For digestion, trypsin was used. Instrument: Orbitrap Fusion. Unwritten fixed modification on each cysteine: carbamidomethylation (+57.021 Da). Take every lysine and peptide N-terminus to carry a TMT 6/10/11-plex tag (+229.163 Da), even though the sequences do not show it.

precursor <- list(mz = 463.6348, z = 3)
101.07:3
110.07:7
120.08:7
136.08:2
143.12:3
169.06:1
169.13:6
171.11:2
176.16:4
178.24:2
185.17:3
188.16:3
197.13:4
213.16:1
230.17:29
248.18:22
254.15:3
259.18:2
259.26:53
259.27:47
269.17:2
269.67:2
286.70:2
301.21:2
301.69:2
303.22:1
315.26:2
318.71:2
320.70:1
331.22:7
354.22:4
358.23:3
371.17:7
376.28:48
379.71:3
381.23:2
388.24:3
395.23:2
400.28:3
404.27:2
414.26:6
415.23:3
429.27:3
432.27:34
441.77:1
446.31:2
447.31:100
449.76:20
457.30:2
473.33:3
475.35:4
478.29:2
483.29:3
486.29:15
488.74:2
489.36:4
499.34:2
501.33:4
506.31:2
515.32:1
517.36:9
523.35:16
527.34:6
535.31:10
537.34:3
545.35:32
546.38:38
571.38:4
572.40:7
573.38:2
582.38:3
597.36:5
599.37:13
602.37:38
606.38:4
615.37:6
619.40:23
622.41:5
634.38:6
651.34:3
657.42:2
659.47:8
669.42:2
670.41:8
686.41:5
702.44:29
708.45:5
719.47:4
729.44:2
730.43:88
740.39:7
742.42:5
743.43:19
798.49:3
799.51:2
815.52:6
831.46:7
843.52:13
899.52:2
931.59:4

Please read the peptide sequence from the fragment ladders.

The neutral mass calculated from the precursor m/z 463.6348 and charge 3+ is 1387.883 Da.

y series, reading in from the C-terminus, initial value water plus a proton (19.018):
y1 376.28: +357.26 = K(+229.16)
y2 447.31: +71.03 = A
y3 546.38: +99.07 = V
y4 659.47: +113.09 = L/I
The last y ion falls 729.42 short of MH+, which corresponds to an unassigned stretch

In the b series, reading runs from the N-terminus and begins at a proton (1.007):
b1 331.22: +330.21 = T with the terminal +229.16
b2 432.27: +101.05 = T
b3 545.35: +113.08 = L/I
b4 602.37: +57.02 = G
b5 730.43: +128.06 = Q
b6 843.52: +113.09 = L/I
From the last b ion to the whole peptide (MH+ - H2O): 527.36 = an unassigned stretch

The peptide assignment is TTIGQLVAK, for which the calculated mass is 1387.880 Da. The steps do not tell L from I, so the letters chosen there are not shown by the ladders.

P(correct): 99%
What each peak is: 376.28 (y1), 447.31 (y2), 546.38 (y3), 659.47 (y4), 331.22 (b1), 432.27 (b2), 545.35 (b3), 602.37 (b4), 730.43 (b5), 843.52 (b6), 414.26 (b2-H2O), 527.34 (b3-H2O), 303.22 (a1), 404.27 (a2), 517.36 (a3), 702.44 (a5), 815.52 (a6), 143.12 (int IG-CO), 171.11 (int IG), 185.17 (int LV-CO), 213.16 (int LV), 101.07 (imm. Q), 230.17 (whole tag)